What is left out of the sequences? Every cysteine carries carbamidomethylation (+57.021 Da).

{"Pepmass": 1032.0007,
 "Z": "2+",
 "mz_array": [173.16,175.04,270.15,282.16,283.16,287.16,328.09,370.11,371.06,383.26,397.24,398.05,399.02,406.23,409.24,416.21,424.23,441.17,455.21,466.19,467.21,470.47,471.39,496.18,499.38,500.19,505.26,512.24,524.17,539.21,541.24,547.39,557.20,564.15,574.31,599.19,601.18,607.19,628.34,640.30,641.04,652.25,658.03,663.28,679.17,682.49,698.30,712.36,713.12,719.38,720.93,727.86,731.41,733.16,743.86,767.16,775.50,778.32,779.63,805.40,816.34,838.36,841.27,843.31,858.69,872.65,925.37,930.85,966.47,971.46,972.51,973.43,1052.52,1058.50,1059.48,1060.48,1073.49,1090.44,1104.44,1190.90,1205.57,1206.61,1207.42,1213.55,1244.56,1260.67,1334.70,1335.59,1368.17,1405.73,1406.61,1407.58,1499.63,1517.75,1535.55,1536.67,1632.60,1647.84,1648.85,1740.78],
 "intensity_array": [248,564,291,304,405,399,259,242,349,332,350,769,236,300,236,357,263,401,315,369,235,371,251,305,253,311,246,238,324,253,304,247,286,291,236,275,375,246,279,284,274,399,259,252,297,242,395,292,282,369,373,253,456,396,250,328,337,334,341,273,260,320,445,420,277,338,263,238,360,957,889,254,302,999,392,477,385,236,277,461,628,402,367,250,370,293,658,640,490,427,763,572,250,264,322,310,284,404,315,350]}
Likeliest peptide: ETGQLEAEFSPEQLETVR
How sure: 0.90
Next best: none
Mods: none
Chemical formula: C88H139N23O34
Calculated mass: 2061.9855 Da
Precursor error: +0.7 ppm
Intensity explained: 24%
Backbone bonds with an ion: 7 of 17
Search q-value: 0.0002
Protein match: Putative signal transduction protein with Nacht domain (Tery_2498, Q111W9)
Protein's organism: Trichodesmium erythraeum
Order not shown by the fragments: E1-Q4, L5-E6, P11-V17
Ion assignments: 175.04 (y1) | 270.15 (b3-H2O) | 416.21 (b4) | 512.24 (b5-NH3) | 640.30 (b6-H2O) | 712.36 (b7-NH3) | 841.27 (b8-NH3) | 971.46 (y8) | 1058.50 (y9) | 1059.48 (y9 M+1) | 1205.57 (y10) | 1206.61 (y10 M+1) | 1334.70 (y11) | 1335.59 (y11 M+1) | 1405.73 (y12) | 1517.75 (y13-NH3) | 1647.84 (y14) | 1648.85 (y14 M+1)

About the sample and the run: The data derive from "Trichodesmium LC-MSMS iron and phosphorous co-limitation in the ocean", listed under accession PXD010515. This one is from Trichodesmium erythraeum IMS101. The protease here was trypsin. Spectra were acquired on Orbitrap Fusion. Fragments were measured at unit resolution, so match them within 0.5 m/z.